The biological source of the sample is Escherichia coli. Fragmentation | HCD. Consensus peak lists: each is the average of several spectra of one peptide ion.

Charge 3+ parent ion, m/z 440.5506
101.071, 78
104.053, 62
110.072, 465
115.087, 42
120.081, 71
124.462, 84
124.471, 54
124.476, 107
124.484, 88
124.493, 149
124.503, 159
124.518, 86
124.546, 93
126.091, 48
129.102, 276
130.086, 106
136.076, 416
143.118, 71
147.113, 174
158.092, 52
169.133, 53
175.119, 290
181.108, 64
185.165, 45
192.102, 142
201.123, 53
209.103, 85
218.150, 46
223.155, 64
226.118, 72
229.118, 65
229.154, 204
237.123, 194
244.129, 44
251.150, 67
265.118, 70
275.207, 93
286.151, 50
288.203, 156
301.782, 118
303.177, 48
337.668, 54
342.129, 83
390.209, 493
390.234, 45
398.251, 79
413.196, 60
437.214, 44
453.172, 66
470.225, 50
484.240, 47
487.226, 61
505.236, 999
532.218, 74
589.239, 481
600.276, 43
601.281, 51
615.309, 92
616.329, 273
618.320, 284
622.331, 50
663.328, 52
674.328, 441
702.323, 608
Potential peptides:
1) MRDEGLIDSQR, probability 0.99
Formula: C52H90N18O20S | Theoretical neutral mass: 1318.6299 Da | Explained intensity: 44%
Explained peaks:
y4	505.236
b6	702.323
y3	390.209
b5	589.239
a6	674.328
y1	175.119
y5	618.320
imm(Q)	101.071
b4	532.218
imm(M)	104.053
y4-H2O	487.226
y1-NH3	158.092
y2-NH3	286.151
y2	303.177